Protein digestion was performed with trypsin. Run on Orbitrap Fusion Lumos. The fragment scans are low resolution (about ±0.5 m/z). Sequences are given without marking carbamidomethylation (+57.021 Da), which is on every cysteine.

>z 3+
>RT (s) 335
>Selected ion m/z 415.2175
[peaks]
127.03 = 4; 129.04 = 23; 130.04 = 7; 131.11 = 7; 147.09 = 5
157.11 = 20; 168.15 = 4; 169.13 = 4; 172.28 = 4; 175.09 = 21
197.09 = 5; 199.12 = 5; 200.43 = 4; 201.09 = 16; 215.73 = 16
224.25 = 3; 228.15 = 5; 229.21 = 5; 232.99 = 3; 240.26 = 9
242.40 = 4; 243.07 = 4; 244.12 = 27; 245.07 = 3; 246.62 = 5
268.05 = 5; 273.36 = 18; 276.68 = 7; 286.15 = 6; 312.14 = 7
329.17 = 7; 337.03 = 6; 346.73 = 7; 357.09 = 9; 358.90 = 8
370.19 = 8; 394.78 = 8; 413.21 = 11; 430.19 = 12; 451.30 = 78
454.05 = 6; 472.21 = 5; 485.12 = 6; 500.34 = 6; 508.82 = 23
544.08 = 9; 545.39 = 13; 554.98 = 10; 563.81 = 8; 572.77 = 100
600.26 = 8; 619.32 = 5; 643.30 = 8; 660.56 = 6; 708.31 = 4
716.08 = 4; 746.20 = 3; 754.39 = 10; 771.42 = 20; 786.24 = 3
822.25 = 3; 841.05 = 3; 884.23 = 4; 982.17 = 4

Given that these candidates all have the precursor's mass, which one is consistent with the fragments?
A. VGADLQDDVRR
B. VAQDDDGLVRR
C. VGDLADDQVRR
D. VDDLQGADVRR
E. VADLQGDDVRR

The answer is A. Matches (b and y ions) = 13 for A, 5 for B, 8 for C, 7 for D and 9 for E.

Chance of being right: 99%
Explained peaks: 572.77: y10^2; 451.30: y7^2; 129.04: a2; 508.82: y8^2; 175.09: y1; 157.11: b2; 771.42: y6-NH3; 273.36: y4^2; 215.73: y3^2; 545.39: y4; 430.19: y3; 413.21: y3-NH3; 544.08: y9^2; 643.30: y5-NH3; 563.81: y10-H2O^2; 394.78: y6^2; 228.15: b3